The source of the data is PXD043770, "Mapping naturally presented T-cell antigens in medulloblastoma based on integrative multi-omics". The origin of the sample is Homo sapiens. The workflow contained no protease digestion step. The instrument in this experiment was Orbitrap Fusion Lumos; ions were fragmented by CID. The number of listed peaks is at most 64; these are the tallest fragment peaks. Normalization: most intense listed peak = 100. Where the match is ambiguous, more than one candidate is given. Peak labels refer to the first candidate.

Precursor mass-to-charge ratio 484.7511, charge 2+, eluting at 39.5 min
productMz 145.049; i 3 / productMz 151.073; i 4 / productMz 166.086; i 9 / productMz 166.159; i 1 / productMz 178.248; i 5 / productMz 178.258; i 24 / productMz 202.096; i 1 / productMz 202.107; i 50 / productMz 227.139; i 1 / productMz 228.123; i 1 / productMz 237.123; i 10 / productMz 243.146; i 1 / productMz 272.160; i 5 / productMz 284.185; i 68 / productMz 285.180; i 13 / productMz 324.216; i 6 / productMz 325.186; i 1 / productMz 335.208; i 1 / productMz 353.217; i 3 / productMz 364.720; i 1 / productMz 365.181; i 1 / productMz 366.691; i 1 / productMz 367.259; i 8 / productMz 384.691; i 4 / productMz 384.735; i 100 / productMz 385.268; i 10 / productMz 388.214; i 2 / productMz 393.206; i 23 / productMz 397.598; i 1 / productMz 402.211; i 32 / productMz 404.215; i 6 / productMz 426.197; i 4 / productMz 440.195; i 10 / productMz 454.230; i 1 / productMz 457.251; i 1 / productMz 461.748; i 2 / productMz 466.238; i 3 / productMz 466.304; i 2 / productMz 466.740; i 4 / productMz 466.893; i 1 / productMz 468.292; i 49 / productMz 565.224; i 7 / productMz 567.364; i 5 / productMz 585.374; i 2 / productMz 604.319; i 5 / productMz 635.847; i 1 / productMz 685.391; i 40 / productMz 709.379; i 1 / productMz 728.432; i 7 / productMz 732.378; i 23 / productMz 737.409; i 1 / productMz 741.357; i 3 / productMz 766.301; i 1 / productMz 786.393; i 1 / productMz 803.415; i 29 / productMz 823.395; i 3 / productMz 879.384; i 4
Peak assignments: 166.086 = y1, 237.123 = y2, 365.181 = y3, 741.357 = y7, 457.251 = b5, 604.319 = b6, 732.378 = b7, 366.691 = b7^2+, 803.415 = b8, 402.211 = b8^2+, 786.393 = b8-NH3, 393.206 = b8-H2O^2+
Call: ARAGTFQAF
P(correct): 0.99
Modified residues: none; Monoisotopic mass: 967.4876 Da; Precursor mass error: +0.1 ppm; Explained intensity: 23%; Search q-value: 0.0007; Protein's organism: Homo sapiens; Order taken from the database: A1-R2, A3-T5
Probably co-isolated: SSDFQSNIA (2+, m/z 484.72): 404.215 = y4, 565.224 = b5, 766.301 = b7, 879.384 = b8